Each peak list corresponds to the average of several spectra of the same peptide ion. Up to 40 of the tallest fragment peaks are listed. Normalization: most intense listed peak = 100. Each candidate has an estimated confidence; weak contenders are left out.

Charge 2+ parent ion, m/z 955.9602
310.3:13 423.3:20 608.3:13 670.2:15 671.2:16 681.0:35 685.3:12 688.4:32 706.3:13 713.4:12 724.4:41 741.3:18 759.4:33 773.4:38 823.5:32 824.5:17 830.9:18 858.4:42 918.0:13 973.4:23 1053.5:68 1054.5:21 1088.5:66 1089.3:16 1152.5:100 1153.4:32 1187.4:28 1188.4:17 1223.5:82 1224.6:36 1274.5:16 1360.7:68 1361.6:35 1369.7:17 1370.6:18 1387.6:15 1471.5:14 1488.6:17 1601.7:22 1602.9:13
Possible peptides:
#1 SYDGQHAVDDVSLTIYK, 99%
Formula: C84H127N21O30 | Theoretical neutral mass: 1909.9058 Da | Matched intensity: 92% | Bond coverage: 13 of 16 | Protein's organism: Escherichia coli
Peaks accounted for: 1152.5 -> y10 | 1223.5 -> y11 | 1360.7 -> y12 | 1053.5 -> y9 | 1088.5 -> b10 | 858.4 -> b8 | 724.4 -> y6 | 773.4 -> y14++ | 1224.6 -> y11 13C | 1361.6 -> y12 13C | 681.0 -> y12++ | 759.4 -> b7 | 688.4 -> b6 | 823.5 -> y7 | 1153.4 -> y10 13C | 1187.4 -> b11 | 973.4 -> b9 | 1601.7 -> b15 | 1054.5 -> y9 13C | 423.3 -> y3 | 741.3 -> b7-H2O | 830.9 -> y15++ | 1370.6 -> b13-NH3 | 824.5 -> y7 13C | 1188.4 -> b11 13C | 1488.6 -> b14 | 1369.7 -> b13-H2O | 1089.3 -> b10 13C | 671.2 -> b6-NH3 | 1274.5 -> b12 | 1387.6 -> b13 | 670.2 -> b6-H2O | 310.3 -> y2

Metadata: Source species: Escherichia coli. Fragment ions were generated by CID. Fragment tolerance: 0.5 m/z.